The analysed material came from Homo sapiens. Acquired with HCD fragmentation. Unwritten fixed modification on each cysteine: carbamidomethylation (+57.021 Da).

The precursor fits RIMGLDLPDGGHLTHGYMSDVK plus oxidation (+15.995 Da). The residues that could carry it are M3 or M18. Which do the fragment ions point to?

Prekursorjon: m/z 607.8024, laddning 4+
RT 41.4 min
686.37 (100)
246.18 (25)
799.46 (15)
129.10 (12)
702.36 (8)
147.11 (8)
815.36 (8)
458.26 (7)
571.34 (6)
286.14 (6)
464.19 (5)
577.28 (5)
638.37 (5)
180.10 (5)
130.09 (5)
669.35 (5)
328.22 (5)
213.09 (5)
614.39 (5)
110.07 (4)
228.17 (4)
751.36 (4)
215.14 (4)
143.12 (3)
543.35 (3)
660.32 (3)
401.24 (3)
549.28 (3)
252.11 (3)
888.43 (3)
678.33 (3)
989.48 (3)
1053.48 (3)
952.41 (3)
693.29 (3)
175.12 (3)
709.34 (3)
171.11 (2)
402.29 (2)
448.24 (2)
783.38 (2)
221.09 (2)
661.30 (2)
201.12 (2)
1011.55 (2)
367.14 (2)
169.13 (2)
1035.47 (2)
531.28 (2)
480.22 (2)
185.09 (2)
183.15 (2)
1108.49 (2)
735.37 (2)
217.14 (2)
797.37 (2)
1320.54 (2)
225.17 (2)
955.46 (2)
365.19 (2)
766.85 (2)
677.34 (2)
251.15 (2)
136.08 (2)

Putting the modification on M18 matches b6 at 686.37, b7 at 799.46 and y7 at 815.36; putting it on M3 does not. The peptide is RIMGLDLPDGGHLTHGYM(+15.99)SDVK, with the modification on M18.

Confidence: secure
Assigned peaks: 110.07 is H immonium, 129.10 is y1-H2O, 130.09 is y1-NH3, 136.08 is Y immonium, 143.12 is GL-CO internal, 147.11 is y1, 171.11 is GL internal, 185.09 is PD-CO internal, 213.09 is PD internal, 215.14 is LT internal, 228.17 is y2-H2O, 246.18 is y2, 251.15 is HL internal, 252.11 is GGH internal, 286.14 is GLD internal, 365.19 is GGHL internal, 367.14 is DGGH internal, 401.24 is b3, 448.24 is y4, 458.26 is b4, 464.19 is PDGGH internal, 531.28 is y5-CH4SO, 543.35 is a5, 571.34 is b5, 577.28 is PDGGHL internal, 669.35 is b6-NH3, 686.37 is b6, 709.34 is y13++, 766.85 is y14++, 799.46 is b7, 815.36 is y7, 888.43 is y8-CH4SO, 989.48 is y9-CH4SO, 1035.47 is y9-H2O, 1053.48 is y9